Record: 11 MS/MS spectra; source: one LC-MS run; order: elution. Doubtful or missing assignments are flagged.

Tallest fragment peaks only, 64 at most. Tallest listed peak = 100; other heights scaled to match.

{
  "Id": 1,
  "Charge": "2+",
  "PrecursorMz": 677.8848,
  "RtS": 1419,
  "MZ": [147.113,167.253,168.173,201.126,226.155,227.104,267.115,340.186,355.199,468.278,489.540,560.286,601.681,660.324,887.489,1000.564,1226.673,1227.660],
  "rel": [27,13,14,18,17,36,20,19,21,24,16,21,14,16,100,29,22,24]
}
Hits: {"KPEIPIDSTNIK": "high"}
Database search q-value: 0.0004
Residues whose order the peaks leave open: P5-I11
Assignments: 147.113 is y1 | 887.489 is y8 | 1000.564 is y9 | 1226.673 is y11 | 226.155 is b2 | 355.199 is b3 | 468.278 is b4 | 660.324 is y6-17 | 227.104 is PE internal | 340.186 is PEI internal

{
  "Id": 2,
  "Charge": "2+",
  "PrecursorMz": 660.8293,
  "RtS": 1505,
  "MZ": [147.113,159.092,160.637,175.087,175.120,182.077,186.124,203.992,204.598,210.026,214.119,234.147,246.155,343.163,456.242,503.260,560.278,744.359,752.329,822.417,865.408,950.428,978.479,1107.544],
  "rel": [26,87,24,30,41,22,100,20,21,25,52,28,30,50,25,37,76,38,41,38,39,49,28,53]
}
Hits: {"NVELIGC[Carbamidomethyl]SVDSK": "very high"}
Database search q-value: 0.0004
Residues whose order the peaks leave open: N1-V2, G6-D10
Assignments: 147.113 is y1 | 234.147 is y2 | 752.329 is y7 | 865.408 is y8 | 978.479 is y9 | 1107.544 is y10 | 214.119 is b2 | 343.163 is b3 | 456.242 is b4 | 186.124 is a2

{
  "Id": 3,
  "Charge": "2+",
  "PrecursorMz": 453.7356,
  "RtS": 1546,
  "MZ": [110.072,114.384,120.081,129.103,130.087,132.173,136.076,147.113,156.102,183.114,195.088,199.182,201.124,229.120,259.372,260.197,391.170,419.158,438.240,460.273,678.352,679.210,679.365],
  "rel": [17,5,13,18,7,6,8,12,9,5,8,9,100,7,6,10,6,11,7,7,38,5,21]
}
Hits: {"DISMAELK": "high"}
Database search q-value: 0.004
Residues whose order the peaks leave open: D1-I2, S3-M4, A5-E6
Assignments: 147.113 is y1 | 260.197 is y2 | 460.273 is y4 | 678.352 is y6 | 229.120 is b2 | 129.103 is y1-18 | 130.087 is y1-17 | 201.124 is a2 | 419.158 is SMAE internal

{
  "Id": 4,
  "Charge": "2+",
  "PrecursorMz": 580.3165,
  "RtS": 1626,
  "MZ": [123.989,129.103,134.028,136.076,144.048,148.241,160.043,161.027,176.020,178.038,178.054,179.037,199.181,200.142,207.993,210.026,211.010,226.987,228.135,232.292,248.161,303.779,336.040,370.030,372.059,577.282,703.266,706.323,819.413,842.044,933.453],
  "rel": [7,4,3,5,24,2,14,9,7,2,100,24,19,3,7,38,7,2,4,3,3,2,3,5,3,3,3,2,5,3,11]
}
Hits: {"LINLEDDVTK": "high"}
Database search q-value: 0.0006
Residues whose order the peaks leave open: D6-V8, T9-K10
Assignments: 248.161 is y2 | 577.282 is y5 | 706.323 is y6 | 819.413 is y7 | 933.453 is y8 | 129.103 is y1-18 | 199.181 is a2

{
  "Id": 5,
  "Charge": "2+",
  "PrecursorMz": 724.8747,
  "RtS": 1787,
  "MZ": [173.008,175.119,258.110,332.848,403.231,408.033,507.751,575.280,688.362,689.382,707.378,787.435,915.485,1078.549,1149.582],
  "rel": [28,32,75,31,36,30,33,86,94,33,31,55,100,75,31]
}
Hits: {"IGEAYQVLGDVER": "very high"}
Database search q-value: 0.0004
Residues whose order the peaks leave open: I1-E3, G9-D10, V11-E12
Assignments: 175.119 is y1 | 403.231 is y3 | 575.280 is y5 | 688.362 is y6 | 787.435 is y7 | 915.485 is y8 | 1078.549 is y9 | 1149.582 is y10 | 258.110 is GEA internal

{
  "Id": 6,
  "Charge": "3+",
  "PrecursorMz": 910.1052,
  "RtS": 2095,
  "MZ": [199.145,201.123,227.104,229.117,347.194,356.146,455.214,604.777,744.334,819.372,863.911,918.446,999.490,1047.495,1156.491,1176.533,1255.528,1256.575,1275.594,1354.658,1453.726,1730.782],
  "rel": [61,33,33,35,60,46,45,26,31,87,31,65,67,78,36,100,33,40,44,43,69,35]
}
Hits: {"VVEEEGEKVPEEVVEEVDEEVAEK": "high"}
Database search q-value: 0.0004
Residues whose order the peaks leave open: E3-V9, P10-E12, D18-V21, A22-K24
Assignments: 347.194 is y3 | 819.372 is y7 | 918.446 is y8 | 1047.495 is y9 | 1176.533 is y10 | 1275.594 is y11 | 199.145 is b2 | 999.490 is b9 | 1354.658 is b12 | 1453.726 is b13 | 1256.575 is y22-18^2 | 604.777 is b11-17^2 | 201.123 is VE-28 internal | 227.104 is PE internal | 229.117 is VE internal | 356.146 is PEE internal | 455.214 is VPEE internal

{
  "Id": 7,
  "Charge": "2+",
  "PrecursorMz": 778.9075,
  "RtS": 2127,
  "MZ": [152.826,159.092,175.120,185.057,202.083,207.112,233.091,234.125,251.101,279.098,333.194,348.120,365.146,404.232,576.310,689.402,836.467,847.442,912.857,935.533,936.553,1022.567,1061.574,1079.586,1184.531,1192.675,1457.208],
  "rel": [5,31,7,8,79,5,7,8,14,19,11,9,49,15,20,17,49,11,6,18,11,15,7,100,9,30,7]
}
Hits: {"SNYLGSVFLSSNIR": "very high"}
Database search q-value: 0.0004
Residues whose order the peaks leave open: S1-N2, S10-I13
Assignments: 175.120 is y1 | 576.310 is y5 | 689.402 is y6 | 836.467 is y7 | 935.533 is y8 | 1022.567 is y9 | 1079.586 is y10 | 1192.675 is y11 | 202.083 is b2 | 365.146 is b3 | 1061.574 is y10-18 | 185.057 is b2-17 | 348.120 is b3-17

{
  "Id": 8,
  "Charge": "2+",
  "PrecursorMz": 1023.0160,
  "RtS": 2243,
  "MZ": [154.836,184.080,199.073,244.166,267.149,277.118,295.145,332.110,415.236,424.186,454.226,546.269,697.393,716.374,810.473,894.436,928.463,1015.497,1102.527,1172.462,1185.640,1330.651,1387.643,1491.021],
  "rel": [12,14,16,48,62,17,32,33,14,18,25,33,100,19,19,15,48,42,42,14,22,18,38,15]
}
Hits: {"TDDITNSINNFIPENLPK": "high"}
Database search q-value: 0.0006
Residues whose order the peaks leave open: T1-D3, I4-I8, N9-F11, P13-L16, P17-K18
Assignments: 244.166 is y2 | 697.393 is y6 | 810.473 is y7 | 1185.640 is y10 | 332.110 is b3 | 199.073 is b2-18 | 1330.651 is b12-18

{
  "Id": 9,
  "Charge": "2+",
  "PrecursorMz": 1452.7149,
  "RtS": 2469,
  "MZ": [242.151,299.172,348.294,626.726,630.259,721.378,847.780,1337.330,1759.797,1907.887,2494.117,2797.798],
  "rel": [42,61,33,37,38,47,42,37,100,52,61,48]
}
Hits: {"LQGIPLNVYFPYSATEETC[Carbamidomethyl]PYNISK": "low"}
Assignments: 721.378 is y6 | 1759.797 is y15 | 242.151 is b2 | 299.172 is b3

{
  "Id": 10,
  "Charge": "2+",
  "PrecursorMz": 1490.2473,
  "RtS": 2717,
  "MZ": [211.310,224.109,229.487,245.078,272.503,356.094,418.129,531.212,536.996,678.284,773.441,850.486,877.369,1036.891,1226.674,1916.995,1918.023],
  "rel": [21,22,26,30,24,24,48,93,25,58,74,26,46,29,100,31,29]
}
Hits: {"[Acetyl]-MEDLFQASVNYVNSLPNNKPLSVETK": "high"}
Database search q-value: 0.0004
Residues whose order the peaks leave open: M1-D3, Q6-A7, S8-V9, N10-L15, P16-K19, P20-K26
Assignments: 773.441 is y7 | 1226.674 is y11 | 1916.995 is y17 | 418.129 is b3 | 531.212 is b4 | 678.284 is b5 | 877.369 is b7 | 245.078 is ED internal

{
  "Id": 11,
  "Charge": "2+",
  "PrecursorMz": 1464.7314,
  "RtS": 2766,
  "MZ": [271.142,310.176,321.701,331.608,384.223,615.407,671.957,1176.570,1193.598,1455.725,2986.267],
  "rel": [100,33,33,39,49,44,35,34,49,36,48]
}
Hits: {"GVNIINEGDYGDLLYVIDQGEVEIYK": "low"}
Assignments: 310.176 is y2 | 1193.598 is y10 | 1455.725 is y12 | 271.142 is b3 | 384.223 is b4 | 1176.570 is y10-17

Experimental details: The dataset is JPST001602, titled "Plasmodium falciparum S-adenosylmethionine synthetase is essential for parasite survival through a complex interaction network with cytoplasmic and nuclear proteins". Experimental condition: organism: Plasmodium falciparum; strain: NF54; extract: streptavidin pull-down of biotinylated proteins; method: nanoLC-MS/MS Orbitrap Exploris 480 DDA positive mode. Proteolysis was carried out with trypsin. Fragmentation | HCD.